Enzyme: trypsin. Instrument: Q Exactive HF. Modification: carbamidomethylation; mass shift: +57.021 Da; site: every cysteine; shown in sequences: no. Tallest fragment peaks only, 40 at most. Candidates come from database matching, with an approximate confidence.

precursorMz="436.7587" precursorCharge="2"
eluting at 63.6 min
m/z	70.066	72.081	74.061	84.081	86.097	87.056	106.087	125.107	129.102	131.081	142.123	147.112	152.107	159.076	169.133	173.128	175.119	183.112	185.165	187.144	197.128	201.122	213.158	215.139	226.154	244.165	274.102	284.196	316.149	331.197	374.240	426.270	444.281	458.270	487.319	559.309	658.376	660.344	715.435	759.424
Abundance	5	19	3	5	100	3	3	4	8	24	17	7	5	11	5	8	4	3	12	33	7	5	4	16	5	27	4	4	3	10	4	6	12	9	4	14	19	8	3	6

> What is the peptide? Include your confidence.
* LTVDLSPK [confident]

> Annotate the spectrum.
70.066 [immonium P] | 72.081 [immonium V] | 74.061 [immonium T] | 84.081 [immonium K-NH3] | 86.097 [immonium L/I] | 129.102 [y1-H2O] | 147.112 [y1] | 173.128 [internal TV-CO] | 183.112 [internal TV-H2O] | 187.144 [a2] | 197.128 [b2-H2O] | 201.122 [internal TV] | 215.139 [b2] | 226.154 [y2-H2O] | 244.165 [y2] | 316.149 [internal TVD] | 331.197 [y3] | 426.270 [y4-H2O] | 444.281 [y4] | 559.309 [y5] | 658.376 [y6] | 759.424 [y7]

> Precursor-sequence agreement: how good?
We calculate m/z 436.7580, so the error is +1.6 ppm.

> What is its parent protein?
tRNA-binding domain-containing protein (BATR1942_12715, A0ABM5LZX0), residues 88 to 95.

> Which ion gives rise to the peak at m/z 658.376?
m/z 658.376 represents y6, namely the last 6 residues (VDLSPK), charge 1+.